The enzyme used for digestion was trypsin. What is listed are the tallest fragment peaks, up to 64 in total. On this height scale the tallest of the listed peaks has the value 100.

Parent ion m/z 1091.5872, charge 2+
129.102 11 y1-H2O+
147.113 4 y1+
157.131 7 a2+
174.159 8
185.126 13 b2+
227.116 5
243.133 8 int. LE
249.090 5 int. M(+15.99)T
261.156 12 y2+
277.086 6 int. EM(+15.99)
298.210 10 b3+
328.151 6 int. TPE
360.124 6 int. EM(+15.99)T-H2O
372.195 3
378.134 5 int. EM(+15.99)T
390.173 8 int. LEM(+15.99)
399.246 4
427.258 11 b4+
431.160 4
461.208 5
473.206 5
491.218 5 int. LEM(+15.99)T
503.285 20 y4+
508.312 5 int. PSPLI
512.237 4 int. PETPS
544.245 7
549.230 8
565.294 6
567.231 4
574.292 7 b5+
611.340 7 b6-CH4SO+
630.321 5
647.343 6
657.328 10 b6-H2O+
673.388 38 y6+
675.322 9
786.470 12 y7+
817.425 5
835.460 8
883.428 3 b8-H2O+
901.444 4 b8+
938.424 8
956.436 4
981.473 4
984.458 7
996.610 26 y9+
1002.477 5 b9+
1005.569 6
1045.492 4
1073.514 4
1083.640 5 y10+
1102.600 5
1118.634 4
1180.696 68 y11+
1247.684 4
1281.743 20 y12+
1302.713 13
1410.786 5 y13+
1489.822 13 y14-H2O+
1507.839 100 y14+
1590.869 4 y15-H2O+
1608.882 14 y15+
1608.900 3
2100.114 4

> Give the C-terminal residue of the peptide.
K (lysine).

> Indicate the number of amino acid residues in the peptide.
Peptide length = 20 residues.

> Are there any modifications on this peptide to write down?
Yes. Modification entry: oxidation on M5.

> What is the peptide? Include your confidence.
AILEM(+15.99)TPETPSPLIGILENK - 0.99

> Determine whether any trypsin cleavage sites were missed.
No, none.